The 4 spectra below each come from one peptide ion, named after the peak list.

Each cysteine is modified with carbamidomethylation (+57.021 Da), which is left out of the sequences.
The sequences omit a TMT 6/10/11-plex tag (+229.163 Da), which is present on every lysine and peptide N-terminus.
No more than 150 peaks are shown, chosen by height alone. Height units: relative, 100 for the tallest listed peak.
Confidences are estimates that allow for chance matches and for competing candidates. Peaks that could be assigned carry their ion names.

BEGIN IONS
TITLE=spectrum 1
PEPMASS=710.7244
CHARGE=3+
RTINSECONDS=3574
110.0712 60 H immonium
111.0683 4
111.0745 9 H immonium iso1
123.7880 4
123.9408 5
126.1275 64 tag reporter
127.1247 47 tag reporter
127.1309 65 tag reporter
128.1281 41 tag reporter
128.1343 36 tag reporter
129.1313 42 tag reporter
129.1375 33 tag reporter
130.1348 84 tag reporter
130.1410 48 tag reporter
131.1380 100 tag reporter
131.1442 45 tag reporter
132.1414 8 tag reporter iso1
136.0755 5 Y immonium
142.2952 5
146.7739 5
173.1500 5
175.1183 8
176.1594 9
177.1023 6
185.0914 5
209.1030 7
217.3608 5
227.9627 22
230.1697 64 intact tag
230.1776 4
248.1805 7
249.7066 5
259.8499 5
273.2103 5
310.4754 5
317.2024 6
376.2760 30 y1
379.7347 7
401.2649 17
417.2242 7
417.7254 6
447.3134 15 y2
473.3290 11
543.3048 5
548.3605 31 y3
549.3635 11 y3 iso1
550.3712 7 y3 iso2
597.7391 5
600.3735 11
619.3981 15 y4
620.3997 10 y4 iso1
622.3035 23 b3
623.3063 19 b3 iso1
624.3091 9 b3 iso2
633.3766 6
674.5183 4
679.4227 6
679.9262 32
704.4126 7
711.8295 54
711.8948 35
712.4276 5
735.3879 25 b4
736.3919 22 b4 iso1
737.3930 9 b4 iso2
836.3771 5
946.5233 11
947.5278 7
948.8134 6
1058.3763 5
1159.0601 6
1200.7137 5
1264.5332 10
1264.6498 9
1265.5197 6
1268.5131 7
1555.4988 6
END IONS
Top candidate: YNDLPLVNSEHATAK (high, 90%)
PTMs: only the fixed ones; Taxon: Drosophila melanogaster

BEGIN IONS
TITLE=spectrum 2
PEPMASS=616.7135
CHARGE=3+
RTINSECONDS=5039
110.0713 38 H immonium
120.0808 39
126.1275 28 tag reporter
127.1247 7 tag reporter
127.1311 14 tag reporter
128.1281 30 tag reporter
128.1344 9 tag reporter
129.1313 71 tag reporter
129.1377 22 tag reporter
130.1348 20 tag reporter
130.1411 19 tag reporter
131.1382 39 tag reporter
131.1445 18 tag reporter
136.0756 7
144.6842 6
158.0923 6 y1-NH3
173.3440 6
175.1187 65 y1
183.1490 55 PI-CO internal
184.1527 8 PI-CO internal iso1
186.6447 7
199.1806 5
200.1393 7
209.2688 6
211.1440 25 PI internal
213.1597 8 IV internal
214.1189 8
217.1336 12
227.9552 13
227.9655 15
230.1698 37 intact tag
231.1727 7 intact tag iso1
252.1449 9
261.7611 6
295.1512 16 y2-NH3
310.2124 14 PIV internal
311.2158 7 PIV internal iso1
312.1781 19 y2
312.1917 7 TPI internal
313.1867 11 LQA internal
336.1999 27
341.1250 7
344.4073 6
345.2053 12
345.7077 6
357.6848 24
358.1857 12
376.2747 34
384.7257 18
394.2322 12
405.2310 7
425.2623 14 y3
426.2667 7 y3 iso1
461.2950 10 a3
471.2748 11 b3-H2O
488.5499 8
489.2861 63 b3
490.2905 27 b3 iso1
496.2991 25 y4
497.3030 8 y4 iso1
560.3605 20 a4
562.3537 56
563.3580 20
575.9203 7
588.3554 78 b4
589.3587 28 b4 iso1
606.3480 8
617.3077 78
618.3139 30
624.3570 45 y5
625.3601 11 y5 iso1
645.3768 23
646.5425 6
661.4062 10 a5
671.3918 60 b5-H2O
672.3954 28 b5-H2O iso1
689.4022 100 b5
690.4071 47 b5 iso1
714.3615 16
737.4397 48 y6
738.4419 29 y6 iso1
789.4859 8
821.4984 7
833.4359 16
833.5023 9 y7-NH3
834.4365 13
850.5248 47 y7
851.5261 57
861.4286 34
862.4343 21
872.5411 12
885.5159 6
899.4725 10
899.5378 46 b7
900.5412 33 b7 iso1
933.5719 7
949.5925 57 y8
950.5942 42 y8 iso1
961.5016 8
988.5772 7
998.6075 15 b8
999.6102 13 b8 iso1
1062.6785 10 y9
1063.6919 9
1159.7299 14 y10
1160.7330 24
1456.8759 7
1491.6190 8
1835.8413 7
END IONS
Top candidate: GTTVTPIVLLQALHR (very high, 99%)
PTMs: only the fixed ones; Taxon: Drosophila melanogaster

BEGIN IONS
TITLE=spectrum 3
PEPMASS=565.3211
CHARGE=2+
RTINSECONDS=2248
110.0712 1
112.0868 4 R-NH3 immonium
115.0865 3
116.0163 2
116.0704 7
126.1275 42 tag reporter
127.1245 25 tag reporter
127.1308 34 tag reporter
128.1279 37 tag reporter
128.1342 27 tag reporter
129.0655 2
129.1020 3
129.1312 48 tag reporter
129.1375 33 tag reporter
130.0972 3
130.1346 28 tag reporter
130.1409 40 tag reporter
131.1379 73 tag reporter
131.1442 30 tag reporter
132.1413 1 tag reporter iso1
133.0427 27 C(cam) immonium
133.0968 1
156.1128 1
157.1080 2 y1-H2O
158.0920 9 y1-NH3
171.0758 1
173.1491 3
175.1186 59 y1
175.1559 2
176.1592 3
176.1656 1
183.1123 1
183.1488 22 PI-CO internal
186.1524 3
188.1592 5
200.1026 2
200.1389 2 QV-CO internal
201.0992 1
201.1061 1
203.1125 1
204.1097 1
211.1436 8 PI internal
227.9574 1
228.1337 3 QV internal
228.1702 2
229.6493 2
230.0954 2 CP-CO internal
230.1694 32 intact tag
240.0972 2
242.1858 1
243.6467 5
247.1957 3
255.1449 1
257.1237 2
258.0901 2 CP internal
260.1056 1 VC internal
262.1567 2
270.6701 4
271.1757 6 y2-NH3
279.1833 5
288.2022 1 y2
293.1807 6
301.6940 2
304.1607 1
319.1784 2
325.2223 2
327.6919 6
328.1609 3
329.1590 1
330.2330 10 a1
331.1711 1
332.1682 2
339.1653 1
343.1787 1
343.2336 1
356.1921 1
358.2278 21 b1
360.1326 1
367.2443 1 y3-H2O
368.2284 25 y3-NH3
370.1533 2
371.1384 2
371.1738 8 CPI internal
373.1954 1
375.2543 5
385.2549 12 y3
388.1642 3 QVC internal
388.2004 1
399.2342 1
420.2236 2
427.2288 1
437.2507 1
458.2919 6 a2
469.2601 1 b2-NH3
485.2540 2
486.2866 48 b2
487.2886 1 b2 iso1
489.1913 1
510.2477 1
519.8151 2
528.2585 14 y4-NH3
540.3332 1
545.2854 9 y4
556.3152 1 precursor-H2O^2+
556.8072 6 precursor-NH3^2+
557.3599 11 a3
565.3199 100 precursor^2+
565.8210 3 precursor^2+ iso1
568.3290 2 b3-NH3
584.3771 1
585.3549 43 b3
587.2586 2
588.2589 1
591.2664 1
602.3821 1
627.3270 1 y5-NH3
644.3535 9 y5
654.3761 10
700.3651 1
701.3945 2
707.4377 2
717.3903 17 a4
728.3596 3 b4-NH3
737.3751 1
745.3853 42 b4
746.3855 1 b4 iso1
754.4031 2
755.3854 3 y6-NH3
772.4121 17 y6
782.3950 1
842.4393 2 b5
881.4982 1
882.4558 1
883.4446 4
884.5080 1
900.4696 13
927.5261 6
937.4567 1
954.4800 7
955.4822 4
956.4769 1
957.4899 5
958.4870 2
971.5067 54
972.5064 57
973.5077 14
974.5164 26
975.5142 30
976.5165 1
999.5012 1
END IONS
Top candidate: QQVCPIR (very high, 99%)
PTMs: only the fixed ones

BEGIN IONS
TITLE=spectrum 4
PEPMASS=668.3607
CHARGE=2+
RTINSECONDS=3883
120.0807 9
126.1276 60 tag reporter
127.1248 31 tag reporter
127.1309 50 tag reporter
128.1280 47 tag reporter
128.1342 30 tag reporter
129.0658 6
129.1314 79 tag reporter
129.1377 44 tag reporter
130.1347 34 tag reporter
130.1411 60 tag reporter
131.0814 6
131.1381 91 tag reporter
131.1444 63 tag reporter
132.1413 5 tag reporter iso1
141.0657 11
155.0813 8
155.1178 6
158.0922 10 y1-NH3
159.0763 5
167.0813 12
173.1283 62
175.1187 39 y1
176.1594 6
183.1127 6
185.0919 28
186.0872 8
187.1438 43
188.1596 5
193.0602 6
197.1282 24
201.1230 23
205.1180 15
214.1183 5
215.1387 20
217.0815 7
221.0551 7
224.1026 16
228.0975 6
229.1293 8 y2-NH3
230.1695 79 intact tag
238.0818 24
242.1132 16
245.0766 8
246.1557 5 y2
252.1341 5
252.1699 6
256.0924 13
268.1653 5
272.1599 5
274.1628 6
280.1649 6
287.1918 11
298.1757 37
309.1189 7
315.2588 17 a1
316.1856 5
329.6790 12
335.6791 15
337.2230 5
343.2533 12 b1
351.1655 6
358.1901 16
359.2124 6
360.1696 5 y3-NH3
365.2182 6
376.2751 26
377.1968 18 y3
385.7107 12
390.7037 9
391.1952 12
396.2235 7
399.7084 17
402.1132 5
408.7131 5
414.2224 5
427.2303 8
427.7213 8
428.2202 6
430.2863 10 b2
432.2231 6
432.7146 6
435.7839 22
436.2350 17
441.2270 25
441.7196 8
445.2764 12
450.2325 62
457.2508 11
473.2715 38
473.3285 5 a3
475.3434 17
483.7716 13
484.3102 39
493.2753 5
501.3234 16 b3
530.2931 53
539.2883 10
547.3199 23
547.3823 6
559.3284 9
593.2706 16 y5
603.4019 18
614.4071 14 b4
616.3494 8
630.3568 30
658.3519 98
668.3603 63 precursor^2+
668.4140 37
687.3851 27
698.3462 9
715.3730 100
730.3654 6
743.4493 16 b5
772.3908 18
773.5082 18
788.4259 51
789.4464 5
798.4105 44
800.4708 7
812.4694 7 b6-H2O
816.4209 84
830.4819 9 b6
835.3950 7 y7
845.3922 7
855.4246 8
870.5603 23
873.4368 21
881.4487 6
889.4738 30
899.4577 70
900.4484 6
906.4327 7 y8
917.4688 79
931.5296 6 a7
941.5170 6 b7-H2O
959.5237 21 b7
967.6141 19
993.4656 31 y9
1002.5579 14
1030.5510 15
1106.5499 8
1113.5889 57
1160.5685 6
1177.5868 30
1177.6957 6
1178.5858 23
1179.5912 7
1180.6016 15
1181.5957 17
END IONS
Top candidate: ISAIESEMAR (high, 90%)
PTMs: only the fixed ones; Taxon: Drosophila melanogaster

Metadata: The biological material was derived from Drosophila melanogaster. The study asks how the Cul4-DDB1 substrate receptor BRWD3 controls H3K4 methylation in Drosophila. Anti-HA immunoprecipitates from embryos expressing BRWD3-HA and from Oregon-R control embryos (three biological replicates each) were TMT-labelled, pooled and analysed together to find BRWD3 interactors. Enzyme used for proteolysis: trypsin. Run on Orbitrap Fusion, fragmented with HCD.